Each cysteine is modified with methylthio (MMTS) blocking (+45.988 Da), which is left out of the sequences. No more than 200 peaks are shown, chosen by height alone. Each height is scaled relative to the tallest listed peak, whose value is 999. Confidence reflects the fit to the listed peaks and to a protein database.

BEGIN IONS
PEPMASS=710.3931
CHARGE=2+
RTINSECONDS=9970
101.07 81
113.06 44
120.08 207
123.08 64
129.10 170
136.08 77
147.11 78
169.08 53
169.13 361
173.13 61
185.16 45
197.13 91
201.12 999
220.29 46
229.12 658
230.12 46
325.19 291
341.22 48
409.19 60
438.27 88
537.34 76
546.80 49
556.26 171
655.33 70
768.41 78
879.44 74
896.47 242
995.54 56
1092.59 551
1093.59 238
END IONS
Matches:
#1 DIVPVQLVFCLK (0.99)
Chemical formula: C66H110N14O16S2
Theoretical neutral mass: 1418.7666 Da
Explained intensity: 92%
Bonds covered: 9 of 11
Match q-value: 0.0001
Protein match: Chitin synthase 2 (CHS2, P14180)
Location: 400-411
Species: Saccharomyces cerevisiae
Neutral mass: 1418.772 Da
Residues the ladder does not order: D1-I2, C10-L11
Matched peaks: 101.07 [Q immonium], 120.08 [F immonium], 129.10 [y1-H2O], 147.11 [y1], 169.13 [int. VP-CO], 197.13 [int. VP], 201.12 [a2], 229.12 [b2], 230.12 [b2 isotope], 325.19 [int. PVQ], 341.22 [int. VQL], 409.19 [y3], 438.27 [int. PVQL], 537.34 [int. PVQLV], 546.80 [y9 2+], 556.26 [y4], 655.33 [y5], 768.41 [y6], 879.44 [y7-NH3], 896.47 [y7], 995.54 [y8], 1092.59 [y9], 1093.59 [y9 isotope]

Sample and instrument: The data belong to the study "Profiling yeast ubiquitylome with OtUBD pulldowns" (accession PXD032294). The biological source of the sample is Saccharomyces cerevisiae. Conditions of this sample: material: whole cell lysate, affinity pulldown eluate; medium: YPD; time: mid-exponential phase. The proteins were cleaved with trypsin. Instrument | Q Exactive.